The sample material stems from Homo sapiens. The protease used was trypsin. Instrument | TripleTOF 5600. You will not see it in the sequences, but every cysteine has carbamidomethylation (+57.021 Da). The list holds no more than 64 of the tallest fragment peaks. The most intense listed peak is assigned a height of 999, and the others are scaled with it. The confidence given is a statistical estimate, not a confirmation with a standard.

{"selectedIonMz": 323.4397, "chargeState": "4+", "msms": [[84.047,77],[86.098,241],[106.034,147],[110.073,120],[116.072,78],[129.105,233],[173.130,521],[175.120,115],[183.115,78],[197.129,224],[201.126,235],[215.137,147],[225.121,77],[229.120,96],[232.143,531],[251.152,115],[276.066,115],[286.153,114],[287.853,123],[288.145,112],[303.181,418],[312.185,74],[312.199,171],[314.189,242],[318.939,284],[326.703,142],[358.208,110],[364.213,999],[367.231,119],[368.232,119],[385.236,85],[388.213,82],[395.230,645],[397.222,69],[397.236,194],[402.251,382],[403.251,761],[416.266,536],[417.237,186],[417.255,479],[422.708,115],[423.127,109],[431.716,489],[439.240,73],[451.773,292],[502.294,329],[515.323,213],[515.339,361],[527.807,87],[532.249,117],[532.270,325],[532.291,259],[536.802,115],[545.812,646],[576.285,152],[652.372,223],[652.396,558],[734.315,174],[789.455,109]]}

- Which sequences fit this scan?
  TVSTLHHVLQR, probability 0.99

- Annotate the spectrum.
  - imm Q-NH3, 84.047
- imm L/I, 86.098
- imm H, 110.073
- a2, 173.130
- y1, 175.120
- b2-H2O, 183.115
- b2, 201.126
- int LH, 251.152
- y2-NH3, 286.153
- y2, 303.181
- precursor-H2O^4+, 318.939
- y5^2+, 326.703
- y9^3+, 364.213
- int LHH, 388.213
- y6^2+, 395.230
- y10^3+, 397.236
- y3, 416.266
- y7^2+, 451.773
- b5, 502.294
- y4, 515.339
- y9-H2O^2+, 536.802
- y9^2+, 545.812
- y5, 652.396
- y6, 789.455

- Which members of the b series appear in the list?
  b2 and b5.

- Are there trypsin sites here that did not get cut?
  Count: 0.